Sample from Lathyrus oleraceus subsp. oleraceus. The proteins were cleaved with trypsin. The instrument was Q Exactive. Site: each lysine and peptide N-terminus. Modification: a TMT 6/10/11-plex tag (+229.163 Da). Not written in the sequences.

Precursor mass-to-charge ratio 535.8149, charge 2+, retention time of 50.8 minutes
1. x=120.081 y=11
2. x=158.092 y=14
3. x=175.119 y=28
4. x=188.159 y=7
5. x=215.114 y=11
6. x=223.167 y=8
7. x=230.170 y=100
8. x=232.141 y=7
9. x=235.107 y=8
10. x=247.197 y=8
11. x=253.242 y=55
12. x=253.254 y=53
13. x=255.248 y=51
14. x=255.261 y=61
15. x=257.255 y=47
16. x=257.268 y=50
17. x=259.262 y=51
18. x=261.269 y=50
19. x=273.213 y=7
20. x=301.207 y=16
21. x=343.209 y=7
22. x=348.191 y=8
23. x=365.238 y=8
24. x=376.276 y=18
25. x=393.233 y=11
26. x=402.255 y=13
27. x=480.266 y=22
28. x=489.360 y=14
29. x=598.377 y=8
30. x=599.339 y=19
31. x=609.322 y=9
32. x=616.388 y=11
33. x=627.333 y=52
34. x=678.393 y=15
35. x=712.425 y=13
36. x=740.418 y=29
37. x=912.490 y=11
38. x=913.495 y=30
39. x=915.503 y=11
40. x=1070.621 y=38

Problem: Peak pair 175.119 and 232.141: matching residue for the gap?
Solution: The interval measures 57.022 and matches glycine (G), residue mass 57.021.

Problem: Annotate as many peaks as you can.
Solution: {"y1": 175.119, "y2": 232.141, "y6": 678.393, "b1": 393.233, "b2": 480.266, "b3": 627.333, "b4": 740.418, "y1-NH3": 158.092, "y2-NH3": 215.114, "b3-H2O": 609.322, "a1": 365.238, "a3": 599.339, "a4": 712.425, "precursor": 1070.621, "int(SFL)": 348.191, "imm. F": 120.081, "tag ion": 230.170}

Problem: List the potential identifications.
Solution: YSFLVGR 99%

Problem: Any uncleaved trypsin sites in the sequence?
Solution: Zero.

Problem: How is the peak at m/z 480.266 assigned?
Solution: The peak at m/z 480.266 comes from b2, that is, the first 2 residues (YS), charge 1+.

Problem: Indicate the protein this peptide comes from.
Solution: Legumin (Minor small) (legS, O24294, Pisum sativum), residues 207 to 213 (other genes whose proteins hold it: 1).

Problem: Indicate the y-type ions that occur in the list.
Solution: y1, y2 and y6.